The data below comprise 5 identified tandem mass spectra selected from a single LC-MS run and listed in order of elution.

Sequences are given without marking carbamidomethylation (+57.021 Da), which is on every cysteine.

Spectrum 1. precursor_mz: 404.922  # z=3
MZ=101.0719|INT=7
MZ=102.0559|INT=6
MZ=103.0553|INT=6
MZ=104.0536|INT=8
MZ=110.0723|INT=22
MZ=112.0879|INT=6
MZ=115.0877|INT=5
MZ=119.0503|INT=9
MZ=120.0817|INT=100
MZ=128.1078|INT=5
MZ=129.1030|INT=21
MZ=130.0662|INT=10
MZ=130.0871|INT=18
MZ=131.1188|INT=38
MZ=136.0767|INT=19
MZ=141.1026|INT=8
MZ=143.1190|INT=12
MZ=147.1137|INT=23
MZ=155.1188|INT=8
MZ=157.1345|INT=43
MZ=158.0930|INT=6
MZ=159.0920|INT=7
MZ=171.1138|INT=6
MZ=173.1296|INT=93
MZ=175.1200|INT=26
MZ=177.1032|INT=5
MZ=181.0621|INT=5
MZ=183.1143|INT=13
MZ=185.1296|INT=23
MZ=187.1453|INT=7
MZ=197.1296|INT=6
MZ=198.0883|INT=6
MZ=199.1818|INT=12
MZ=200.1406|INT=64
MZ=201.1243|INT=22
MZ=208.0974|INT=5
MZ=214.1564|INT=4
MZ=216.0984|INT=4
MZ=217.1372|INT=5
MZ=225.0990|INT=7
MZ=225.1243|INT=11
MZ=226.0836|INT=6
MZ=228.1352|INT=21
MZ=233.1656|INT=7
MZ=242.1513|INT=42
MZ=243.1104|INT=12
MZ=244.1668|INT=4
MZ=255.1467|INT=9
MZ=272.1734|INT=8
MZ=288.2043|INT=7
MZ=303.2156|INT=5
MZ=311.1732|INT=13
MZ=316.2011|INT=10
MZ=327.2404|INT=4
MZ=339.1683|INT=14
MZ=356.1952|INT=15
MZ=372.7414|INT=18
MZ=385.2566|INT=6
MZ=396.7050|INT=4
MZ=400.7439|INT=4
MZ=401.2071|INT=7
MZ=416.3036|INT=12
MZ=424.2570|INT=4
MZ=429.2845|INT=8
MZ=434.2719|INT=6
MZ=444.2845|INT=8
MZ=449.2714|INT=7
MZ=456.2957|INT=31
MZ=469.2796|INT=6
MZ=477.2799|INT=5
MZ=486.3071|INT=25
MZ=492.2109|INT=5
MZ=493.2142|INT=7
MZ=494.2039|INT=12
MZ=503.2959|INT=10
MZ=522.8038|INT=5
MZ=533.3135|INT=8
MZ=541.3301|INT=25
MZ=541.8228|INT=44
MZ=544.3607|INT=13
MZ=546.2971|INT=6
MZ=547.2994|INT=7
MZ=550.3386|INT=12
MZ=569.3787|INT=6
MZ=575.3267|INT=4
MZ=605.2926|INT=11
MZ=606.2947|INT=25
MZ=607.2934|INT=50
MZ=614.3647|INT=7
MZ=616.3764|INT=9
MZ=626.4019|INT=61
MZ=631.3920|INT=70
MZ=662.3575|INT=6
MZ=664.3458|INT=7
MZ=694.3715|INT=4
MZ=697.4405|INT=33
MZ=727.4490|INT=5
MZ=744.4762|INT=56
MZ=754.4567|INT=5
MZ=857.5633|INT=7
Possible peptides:
- LQNILSQLRK - almost certain, 99%
Protein match: Chromodomain-helicase-DNA-binding protein 1-like (CHD1L, Q86WJ1)
Assigned peaks:
imm Q: 101.0719
imm R-NH3: 112.0879
y1-H2O: 129.1030
y1-NH3: 130.0871
y1: 147.1137
y3-NH3²⁺: 200.1406
a2: 214.1564
b2-NH3: 225.1243
b2: 242.1513
y2: 303.2156
y5²⁺: 316.2011
b3-NH3: 339.1683
b3: 356.1952
y6²⁺: 372.7414
y3: 416.3036
y7²⁺: 429.2845
b4: 469.2796
y8²⁺: 486.3071
y9-H2O²⁺: 541.3301
y9-NH3²⁺: 541.8228
y4: 544.3607
y9²⁺: 550.3386
y5-NH3: 614.3647
y5: 631.3920
y6-NH3: 727.4490
y6: 744.4762
y7: 857.5633

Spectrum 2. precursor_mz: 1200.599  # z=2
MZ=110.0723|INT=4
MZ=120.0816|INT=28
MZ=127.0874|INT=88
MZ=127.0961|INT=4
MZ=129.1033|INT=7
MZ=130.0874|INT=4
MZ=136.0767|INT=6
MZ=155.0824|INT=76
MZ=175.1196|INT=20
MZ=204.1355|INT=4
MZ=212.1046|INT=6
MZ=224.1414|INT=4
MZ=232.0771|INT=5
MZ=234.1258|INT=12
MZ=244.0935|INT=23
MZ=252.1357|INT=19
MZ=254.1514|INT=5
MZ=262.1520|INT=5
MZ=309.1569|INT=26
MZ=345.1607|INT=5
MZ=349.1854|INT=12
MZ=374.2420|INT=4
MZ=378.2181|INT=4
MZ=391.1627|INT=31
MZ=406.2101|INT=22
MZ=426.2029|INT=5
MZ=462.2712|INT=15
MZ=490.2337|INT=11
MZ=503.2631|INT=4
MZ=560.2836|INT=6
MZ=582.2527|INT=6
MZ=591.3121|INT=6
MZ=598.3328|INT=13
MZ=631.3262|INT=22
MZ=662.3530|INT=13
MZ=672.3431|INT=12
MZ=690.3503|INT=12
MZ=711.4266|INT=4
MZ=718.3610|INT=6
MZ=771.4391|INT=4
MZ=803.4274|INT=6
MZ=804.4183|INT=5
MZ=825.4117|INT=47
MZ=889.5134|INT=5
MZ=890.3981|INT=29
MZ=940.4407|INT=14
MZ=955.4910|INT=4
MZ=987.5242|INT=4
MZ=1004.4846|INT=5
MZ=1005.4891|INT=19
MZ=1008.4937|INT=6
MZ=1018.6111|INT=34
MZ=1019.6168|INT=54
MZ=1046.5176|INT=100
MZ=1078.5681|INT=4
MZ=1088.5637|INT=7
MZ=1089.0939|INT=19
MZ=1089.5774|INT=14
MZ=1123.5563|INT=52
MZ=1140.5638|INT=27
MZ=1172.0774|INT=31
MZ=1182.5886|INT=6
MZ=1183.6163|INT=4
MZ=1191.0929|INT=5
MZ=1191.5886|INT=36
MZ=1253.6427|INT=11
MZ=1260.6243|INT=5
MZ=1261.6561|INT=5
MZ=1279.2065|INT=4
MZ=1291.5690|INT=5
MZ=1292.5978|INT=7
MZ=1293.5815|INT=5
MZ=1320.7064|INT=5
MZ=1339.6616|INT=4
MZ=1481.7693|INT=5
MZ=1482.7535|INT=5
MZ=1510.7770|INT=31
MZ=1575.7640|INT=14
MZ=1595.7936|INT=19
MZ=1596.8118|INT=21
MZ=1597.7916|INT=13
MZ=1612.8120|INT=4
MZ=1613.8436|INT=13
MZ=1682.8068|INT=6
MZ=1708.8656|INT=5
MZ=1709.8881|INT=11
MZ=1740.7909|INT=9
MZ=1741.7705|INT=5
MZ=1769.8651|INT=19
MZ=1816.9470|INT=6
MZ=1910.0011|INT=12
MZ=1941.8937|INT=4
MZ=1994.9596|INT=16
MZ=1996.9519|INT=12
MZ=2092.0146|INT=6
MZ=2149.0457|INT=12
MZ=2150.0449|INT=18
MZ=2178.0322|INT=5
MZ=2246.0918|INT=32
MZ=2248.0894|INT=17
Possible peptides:
- GPPGPPGASGDGSLLSLDYAELSSR - almost certain, 99%
Protein match: Collagen alpha-1(XVII) chain (COL17A1, Q9UMD9)
Assigned peaks:
a2: 127.0874
imm Y: 136.0767
b2: 155.0824
y1: 175.1196
a3: 224.1414
b3-H2O: 234.1258
b3: 252.1357
y2: 262.1520
b4: 309.1569
y3: 349.1854
a5: 378.2181
b5: 406.2101
y4: 462.2712
b6: 503.2631
b7: 560.2836
y5: 591.3121
b8: 631.3262
y6: 662.3530
b9: 718.3610
y7: 825.4117
b11: 890.3981
y8: 940.4407
y21²⁺: 1046.5176
y23²⁺: 1123.5563
y10: 1140.5638
y24²⁺: 1172.0774
prec-H2O²⁺: 1191.5886
y11: 1253.6427
b15: 1260.6243
y14: 1510.7770
b18: 1575.7640
y17: 1769.8651
y20: 1994.9596
y21: 2092.0146
y22: 2149.0457
y22 isotope: 2150.0449
y23: 2246.0918

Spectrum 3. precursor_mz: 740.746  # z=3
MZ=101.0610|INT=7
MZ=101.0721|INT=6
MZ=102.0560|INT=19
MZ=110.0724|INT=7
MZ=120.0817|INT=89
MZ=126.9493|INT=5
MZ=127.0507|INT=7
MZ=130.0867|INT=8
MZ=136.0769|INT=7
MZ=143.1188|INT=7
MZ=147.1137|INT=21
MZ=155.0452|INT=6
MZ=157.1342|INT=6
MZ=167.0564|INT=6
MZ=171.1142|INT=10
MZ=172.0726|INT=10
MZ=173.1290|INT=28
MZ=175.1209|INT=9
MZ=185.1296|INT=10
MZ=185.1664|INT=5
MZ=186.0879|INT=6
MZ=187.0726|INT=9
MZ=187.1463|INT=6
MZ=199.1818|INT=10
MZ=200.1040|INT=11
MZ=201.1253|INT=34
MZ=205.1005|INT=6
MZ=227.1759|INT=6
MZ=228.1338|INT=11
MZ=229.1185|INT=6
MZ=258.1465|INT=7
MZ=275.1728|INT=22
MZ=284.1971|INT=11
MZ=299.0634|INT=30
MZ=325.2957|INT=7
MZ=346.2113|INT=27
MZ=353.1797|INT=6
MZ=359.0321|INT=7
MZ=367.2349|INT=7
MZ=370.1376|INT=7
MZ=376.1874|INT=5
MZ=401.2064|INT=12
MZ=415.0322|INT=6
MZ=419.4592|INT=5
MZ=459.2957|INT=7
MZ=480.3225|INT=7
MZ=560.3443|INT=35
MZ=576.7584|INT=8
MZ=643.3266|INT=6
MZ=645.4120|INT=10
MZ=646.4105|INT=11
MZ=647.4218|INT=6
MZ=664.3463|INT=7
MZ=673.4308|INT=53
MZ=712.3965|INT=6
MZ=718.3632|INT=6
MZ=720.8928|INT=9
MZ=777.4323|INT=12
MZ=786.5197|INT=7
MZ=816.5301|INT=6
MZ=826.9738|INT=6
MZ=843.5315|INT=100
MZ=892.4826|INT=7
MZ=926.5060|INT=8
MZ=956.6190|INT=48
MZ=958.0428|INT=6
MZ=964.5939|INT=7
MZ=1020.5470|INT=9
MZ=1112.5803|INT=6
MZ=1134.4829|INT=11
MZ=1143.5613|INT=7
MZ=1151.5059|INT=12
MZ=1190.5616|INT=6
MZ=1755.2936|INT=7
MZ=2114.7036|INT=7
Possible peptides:
- GNSEGFFNINALLGIITLAQK - almost certain, 99%
Protein match: Protocadherin Fat 2 (FAT2, Q9NYQ8)
Assigned peaks:
imm Q: 101.0721
imm E: 102.0560
imm F: 120.0817
y1-NH3: 130.0867
int. LG-CO: 143.1188
y1: 147.1137
b2-NH3: 155.0452
int. AL-CO: 157.1342
int. LG: 171.1142
b2: 172.0726
int. AL: 185.1296
int. NA: 186.0879
int. EG: 187.0726
int. LL-CO: 199.1818
int. AQ: 200.1040
int. GF: 205.1005
int. LL: 227.1759
int. NI: 228.1338
y2-NH3: 258.1465
y2: 275.1728
int. LLG: 284.1971
y3: 346.2113
b4-H2O: 370.1376
y4: 459.2957
y5: 560.3443
y6: 673.4308
y7: 786.5197
y8: 843.5315
y9: 956.6190
b11-NH3: 1134.4829

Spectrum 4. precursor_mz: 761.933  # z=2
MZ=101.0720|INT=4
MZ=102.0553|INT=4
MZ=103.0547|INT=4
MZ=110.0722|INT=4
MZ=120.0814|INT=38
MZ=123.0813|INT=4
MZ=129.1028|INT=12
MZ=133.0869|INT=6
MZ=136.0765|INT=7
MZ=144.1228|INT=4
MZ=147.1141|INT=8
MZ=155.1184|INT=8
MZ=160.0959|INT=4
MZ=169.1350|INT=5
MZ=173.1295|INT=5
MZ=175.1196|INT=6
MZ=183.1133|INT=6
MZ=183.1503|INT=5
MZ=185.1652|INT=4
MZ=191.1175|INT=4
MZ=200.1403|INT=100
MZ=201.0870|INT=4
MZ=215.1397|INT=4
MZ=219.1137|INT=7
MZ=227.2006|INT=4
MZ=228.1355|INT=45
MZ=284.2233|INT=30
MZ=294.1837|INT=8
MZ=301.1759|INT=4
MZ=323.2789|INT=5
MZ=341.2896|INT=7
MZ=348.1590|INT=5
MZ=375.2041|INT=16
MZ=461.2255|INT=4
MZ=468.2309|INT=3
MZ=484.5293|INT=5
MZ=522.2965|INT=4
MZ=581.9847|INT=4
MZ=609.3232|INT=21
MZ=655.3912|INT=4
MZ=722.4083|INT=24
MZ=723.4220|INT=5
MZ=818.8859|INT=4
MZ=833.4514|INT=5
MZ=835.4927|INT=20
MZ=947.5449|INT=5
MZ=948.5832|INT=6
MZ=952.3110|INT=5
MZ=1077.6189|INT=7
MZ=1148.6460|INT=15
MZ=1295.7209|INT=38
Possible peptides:
- NIFAELIISEVFK - almost certain, 99%
Protein match: Protein mono-ADP-ribosyltransferase PARP14 (PARP14, Q460N5)
Assigned peaks:
imm E: 102.0553
imm F: 120.0814
y1-H2O: 129.1028
y1: 147.1141
int. FA-CO: 191.1175
a2: 200.1403
int. AE: 201.0870
int. FA: 219.1137
b2: 228.1355
y2: 294.1837
int. FAE: 348.1590
b3: 375.2041
y4: 522.2965
y5: 609.3232
y6: 722.4083
y7: 835.4927
y8: 948.5832
y9: 1077.6189
y10: 1148.6460
y11: 1295.7209

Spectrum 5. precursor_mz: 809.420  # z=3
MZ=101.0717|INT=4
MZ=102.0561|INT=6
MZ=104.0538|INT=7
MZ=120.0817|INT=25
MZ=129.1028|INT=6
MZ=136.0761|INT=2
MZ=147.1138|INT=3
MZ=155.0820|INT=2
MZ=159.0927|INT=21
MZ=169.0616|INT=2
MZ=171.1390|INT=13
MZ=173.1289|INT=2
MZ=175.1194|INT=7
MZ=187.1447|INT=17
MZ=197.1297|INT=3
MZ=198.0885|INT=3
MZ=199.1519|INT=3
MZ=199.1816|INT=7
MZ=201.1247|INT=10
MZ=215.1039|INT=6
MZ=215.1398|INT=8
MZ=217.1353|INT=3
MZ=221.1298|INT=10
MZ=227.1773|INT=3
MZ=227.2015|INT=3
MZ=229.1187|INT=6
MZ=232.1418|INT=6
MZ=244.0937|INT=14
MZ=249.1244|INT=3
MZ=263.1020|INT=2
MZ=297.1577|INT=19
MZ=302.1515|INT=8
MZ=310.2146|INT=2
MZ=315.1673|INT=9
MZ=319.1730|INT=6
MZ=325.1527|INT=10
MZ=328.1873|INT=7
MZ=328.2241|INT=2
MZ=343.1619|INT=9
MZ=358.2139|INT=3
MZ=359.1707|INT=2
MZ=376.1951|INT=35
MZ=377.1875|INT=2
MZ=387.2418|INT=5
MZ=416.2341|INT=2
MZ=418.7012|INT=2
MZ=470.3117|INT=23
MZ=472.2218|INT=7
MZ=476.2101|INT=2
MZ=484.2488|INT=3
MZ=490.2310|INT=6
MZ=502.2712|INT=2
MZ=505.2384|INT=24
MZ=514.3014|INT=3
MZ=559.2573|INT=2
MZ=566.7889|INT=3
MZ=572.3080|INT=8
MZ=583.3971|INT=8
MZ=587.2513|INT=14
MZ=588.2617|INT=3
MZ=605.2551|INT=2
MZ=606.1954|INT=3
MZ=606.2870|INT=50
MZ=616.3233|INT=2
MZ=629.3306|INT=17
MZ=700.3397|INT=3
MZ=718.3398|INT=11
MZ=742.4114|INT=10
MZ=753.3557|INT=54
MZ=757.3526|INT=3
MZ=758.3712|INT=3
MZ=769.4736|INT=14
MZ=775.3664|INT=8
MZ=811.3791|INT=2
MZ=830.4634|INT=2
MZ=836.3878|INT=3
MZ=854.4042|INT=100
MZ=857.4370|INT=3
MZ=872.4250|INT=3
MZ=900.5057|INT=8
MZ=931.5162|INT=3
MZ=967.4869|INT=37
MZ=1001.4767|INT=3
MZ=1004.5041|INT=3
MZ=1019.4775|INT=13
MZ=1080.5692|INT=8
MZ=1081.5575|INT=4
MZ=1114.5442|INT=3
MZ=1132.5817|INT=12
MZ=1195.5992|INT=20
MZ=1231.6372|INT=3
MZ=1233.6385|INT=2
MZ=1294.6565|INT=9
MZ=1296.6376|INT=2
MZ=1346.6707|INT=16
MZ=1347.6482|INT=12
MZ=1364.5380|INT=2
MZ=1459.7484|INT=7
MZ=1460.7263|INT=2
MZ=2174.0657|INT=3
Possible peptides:
- EGGVFDLGPFIVDLITFTEGSGR - almost certain, 99%
Protein match: Interferon regulatory factor 3 (IRF3, Q14653)
Assigned peaks:
a1: 102.0561
imm F: 120.0817
int. GP: 155.0820
b2-H2O: 169.0616
y1: 175.1194
int. IT-CO: 187.1447
int. IT-H2O: 197.1297
int. LI-CO: 199.1816
int. DL-CO: 201.1247
int. VD: 215.1039
int. IT: 215.1398
int. TF-CO: 221.1298
int. LI: 227.1773
int. DL: 229.1187
y2: 232.1418
b3: 244.0937
int. TF: 249.1244
int. FD: 263.1020
y3-NH3: 302.1515
int. LIT-H2O: 310.2146
a4: 315.1673
y3: 319.1730
b4-H2O: 325.1527
int. IVD: 328.1873
int. LIT: 328.2241
b4: 343.1619
int. PFI: 358.2139
y4-NH3: 359.1707
y4: 376.1951
y8-H2O²⁺: 418.7012
b5-H2O: 472.2218
y9²⁺: 484.2488
b5: 490.2310
y5: 505.2384
int. PFIVD: 572.3080
b6-H2O: 587.2513
b6: 605.2551
y6: 606.2870
b7-H2O: 700.3397
b7: 718.3398
y7: 753.3557
b8-H2O: 757.3526
b8: 775.3664
y8-H2O: 836.3878
y8: 854.4042
b9: 872.4250
y9: 967.4869
b10-H2O: 1001.4767
b10: 1019.4775
y10: 1080.5692
b11: 1132.5817
y11: 1195.5992
b12: 1231.6372
y12: 1294.6565
b13: 1346.6707
b14: 1459.7484

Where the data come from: The biological material was derived from Homo sapiens. The sample: material: cell line; clinical group: cervical cancer; strain: ME180. Digested with trypsin. Spectra were acquired by HCD fragmentation.